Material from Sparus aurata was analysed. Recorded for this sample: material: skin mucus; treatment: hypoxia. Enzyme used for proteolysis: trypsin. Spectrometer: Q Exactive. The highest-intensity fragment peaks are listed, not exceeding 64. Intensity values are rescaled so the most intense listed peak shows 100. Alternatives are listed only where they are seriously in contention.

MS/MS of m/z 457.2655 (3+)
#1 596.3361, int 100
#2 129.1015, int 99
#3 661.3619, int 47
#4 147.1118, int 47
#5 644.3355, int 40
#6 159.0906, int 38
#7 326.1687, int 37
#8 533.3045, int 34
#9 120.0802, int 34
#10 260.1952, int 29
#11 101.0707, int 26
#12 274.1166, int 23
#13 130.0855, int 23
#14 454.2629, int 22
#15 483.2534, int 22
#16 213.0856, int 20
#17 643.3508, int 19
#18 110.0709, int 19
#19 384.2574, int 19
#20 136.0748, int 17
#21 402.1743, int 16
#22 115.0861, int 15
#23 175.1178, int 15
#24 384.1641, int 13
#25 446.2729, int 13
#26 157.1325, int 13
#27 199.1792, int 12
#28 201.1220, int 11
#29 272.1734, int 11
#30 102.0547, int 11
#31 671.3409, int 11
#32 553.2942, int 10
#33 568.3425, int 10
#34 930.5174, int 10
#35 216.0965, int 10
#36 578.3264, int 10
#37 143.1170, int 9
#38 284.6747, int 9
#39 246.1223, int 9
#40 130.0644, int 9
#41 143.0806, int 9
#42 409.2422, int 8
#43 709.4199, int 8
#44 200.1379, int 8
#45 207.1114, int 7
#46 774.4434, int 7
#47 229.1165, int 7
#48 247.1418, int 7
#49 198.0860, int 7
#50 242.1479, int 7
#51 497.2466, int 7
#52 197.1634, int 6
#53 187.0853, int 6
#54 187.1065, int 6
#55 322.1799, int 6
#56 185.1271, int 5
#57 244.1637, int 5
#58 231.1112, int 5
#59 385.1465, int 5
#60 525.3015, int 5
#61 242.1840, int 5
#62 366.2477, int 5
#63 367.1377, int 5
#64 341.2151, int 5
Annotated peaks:
147.11  y1 +K
260.20  y2 +I
446.27  y3 +W
533.30  y4 +S
661.36  y5 +Q
774.44  y6 +I
143.08  b2 +AA
483.25  b5 +KPD
596.34  b6 +L
709.42  b7 +I
129.10  y1-H2O
130.09  y1-NH3
242.18  y2-H2O
643.35  y5-H2O
644.34  y5-NH3
322.18  y5-H2O++
578.33  b6-H2O
115.09  a2
568.34  a6
198.09  internal QS-H2O
200.14  internal AK
201.12  internal DL-CO
213.09  internal PD
216.10  internal QS
229.12  internal DL
242.15  internal IQ
246.12  internal SW-CO
274.12  internal SW
326.17  internal PDL
384.16  internal QSW-H2O
402.17  internal QSW
454.26  internal KPDL
101.07  immonium Q
159.09  immonium W
Hits:
  AAKPDLIQSWIK (confident, 99%)
Modifications: none
Molecular formula: C64H104N16O17
Monoisotopic mass: 1368.7765 Da
Mass error: -1.4 ppm
Intensity explained: 73%
Backbone bonds with an ion: 8 of 11
Taxon: Sparus aurata
Observed mass: 1368.775 Da